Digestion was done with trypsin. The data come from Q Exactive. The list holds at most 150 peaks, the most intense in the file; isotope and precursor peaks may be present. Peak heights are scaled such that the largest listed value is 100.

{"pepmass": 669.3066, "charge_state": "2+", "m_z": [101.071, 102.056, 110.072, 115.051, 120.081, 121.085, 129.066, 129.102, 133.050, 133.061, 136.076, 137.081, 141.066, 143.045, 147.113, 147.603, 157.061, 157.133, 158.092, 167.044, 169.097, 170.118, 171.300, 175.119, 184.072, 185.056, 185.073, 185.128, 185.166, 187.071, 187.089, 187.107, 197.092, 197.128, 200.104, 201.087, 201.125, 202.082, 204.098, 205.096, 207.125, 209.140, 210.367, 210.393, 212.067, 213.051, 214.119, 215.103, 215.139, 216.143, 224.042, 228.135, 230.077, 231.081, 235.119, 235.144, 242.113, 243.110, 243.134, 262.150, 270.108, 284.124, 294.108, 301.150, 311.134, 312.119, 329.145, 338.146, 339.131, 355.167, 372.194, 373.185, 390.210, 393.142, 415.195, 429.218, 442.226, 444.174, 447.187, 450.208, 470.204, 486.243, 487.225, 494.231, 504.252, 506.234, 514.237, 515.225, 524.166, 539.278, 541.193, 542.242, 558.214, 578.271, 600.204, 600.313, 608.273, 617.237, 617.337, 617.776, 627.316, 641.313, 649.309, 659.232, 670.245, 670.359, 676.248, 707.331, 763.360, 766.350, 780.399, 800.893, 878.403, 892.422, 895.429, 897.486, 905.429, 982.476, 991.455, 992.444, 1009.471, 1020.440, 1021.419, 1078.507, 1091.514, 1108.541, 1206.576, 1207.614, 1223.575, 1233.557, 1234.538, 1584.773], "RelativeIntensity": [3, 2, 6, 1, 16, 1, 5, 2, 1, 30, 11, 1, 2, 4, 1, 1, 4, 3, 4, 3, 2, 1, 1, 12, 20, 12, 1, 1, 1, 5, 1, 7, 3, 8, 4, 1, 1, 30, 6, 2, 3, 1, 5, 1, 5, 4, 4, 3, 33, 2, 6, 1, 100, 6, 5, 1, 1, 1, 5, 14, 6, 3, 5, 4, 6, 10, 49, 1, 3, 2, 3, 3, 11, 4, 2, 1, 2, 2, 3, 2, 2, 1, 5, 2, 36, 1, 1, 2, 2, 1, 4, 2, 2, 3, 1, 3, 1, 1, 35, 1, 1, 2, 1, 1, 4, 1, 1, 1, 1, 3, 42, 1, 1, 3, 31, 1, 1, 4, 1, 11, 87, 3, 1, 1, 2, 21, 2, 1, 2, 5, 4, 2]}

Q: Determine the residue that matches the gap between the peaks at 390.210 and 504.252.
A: The gap equals 114.042 and corresponds to asparagine (N), which has a residue mass of 114.043.

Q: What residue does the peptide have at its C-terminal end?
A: Arginine, i.e. R.

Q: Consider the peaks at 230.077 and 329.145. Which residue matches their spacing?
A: The peaks are 99.068 apart, matching valine (V) with residue mass 99.068.

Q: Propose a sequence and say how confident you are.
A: NDVNDYLNQSR
Confidence: confident, 99%

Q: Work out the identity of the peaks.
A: [(101.071, "imm Q"), (136.076, "imm Y"), (137.081, "imm Y iso1"), (158.092, "y1-17"), (175.119, "y1"), (187.107, "internal DV-28"), (202.082, "a2"), (212.067, "b2-18"), (213.051, "b2-17"), (214.119, "internal VN"), (215.103, "internal DV"), (228.135, "internal LN"), (230.077, "b2"), (231.081, "b2 iso1"), (243.110, "internal NQ"), (262.150, "y2"), (301.150, "a3"), (311.134, "b3-18"), (312.119, "b3-17"), (329.145, "b3"), (373.185, "y3-17"), (390.210, "y3"), (393.142, "internal NDY"), (444.174, "internal DVND"), (486.243, "y4-18"), (487.225, "y4-17"), (504.252, "y4"), (541.193, "b5-17"), (558.214, "b5"), (600.313, "y5-17"), (617.337, "y5"), (780.399, "y6"), (878.403, "y7-17"), (895.429, "y7"), (991.455, "y8-18"), (992.444, "y8-17"), (1009.471, "y8"), (1091.514, "y9-17"), (1108.541, "y9"), (1223.575, "y10")]